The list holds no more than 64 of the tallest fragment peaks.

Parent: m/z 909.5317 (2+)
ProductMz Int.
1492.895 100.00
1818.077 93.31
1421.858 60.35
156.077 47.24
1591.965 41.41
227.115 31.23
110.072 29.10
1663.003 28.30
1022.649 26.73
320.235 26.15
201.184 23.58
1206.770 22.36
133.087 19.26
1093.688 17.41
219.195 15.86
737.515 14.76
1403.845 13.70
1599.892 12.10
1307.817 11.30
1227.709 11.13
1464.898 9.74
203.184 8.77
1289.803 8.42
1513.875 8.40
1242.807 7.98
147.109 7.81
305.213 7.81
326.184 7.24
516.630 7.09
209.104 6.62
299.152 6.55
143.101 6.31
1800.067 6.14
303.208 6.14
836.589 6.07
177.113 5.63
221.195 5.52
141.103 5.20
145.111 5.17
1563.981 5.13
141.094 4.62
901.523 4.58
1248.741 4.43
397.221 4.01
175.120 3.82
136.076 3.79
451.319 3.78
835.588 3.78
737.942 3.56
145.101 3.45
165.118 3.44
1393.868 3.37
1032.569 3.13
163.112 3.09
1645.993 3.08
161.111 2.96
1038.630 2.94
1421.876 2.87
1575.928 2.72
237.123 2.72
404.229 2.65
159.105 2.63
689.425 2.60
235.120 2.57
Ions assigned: 156.077 -> y_1 +H; 227.115 -> y_2 +A; 326.184 -> y_3 +V; 397.221 -> y_4 +A; 737.515 -> b_1 +[iTRAQ8plex]-K[iTRAQ8plex]; 836.589 -> b_2 +V; 1022.649 -> b_4 +AD; 1093.688 -> b_5 +A; 1206.770 -> b_6 +L; 1307.817 -> b_7 +T; 1421.858 -> b_8 +N; 1492.895 -> b_9 +A; 1591.965 -> b_10 +V; 1663.003 -> b_11 +A; 209.104 -> y_2-H2O; 1289.803 -> b_7-H2O; 1403.845 -> b_8-H2O; 737.942 -> b_9-H2O^2+; 1645.993 -> b_11-NH3; 1393.868 -> a_8; 1464.898 -> a_9; 1563.981 -> a_10; 1818.077 -> parent; 110.072 -> imm(H); 305.213 -> tag ion
Call: [iTRAQ8plex]-K[iTRAQ8plex]VADALTNAVAH (very strong)
Calculated monoisotopic mass: 1817.0621 Da | Precursor error: -7.3 ppm | Explained intensity: 70% | Bonds covered: 10 of 11 | Organism: Homo sapiens | Neutral mass: 1817.049 Da | Termini: one end was not made by the enzyme | Residues whose order the peaks leave open: A3-D4

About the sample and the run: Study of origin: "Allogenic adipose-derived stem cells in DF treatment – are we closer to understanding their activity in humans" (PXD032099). Sample species: Homo sapiens. Conditions of this sample: material: wound scraping; clinical group: neuropathic diabetic foot ulcer. Proteins were proteolysed with trypsin. MS instrument: Q Exactive. Fragment peaks have been charge-reduced to 1+ wherever their charge could be determined.